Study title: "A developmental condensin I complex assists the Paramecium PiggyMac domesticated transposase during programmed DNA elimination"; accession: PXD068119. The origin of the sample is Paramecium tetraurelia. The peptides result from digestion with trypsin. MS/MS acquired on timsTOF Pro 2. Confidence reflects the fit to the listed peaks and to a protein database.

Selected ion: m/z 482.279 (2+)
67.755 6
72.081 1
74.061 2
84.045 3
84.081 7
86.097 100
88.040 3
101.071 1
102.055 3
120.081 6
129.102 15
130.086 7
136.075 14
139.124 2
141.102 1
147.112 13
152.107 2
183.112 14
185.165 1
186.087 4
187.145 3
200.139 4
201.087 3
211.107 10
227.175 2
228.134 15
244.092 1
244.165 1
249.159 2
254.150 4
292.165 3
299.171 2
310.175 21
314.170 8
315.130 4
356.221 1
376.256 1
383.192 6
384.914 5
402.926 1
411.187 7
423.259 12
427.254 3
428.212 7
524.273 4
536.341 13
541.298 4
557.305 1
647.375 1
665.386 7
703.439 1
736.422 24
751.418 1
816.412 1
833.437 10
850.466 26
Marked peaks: 147.112 = y1 +K, 310.175 = y2 +Y, 423.259 = y3 +L, 536.341 = y4 +I, 665.386 = y5 +E, 736.422 = y6 +A, 850.466 = y7 +N, 228.134 = b2 +LN, 299.171 = b3 +A, 428.212 = b4 +E, 541.298 = b5 +I, 129.102 = y1-18, 130.086 = y1-17, 292.165 = y2-18, 647.375 = y5-18, 833.437 = y7-17, 211.107 = b2-17, 411.187 = b4-17, 524.273 = b5-17, 200.139 = a2, 186.087 = internal NA, 201.087 = internal AE, 227.175 = internal IL, 314.170 = internal AEI, 315.130 = internal NAE, 427.254 = internal AEIL, 84.045 = E-18 immonium, 84.081 = K-17 immonium, 86.097 = L/I immonium, 102.055 = E immonium, 136.075 = Y immonium
Possible sequences:
1. LNAEILYK | 99%
Mods: none
Calculated monoisotopic mass: 962.5437 Da
Share of listed intensity explained: 83%
Bond coverage: 7 of 7
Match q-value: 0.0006
Protein match: Condensin complex subunit 1 C-terminal domain-containing protein (GSPATT00015029001, A0DAQ5)
Location: 330-337
Protein's organism: Paramecium tetraurelia
Order taken from the database: none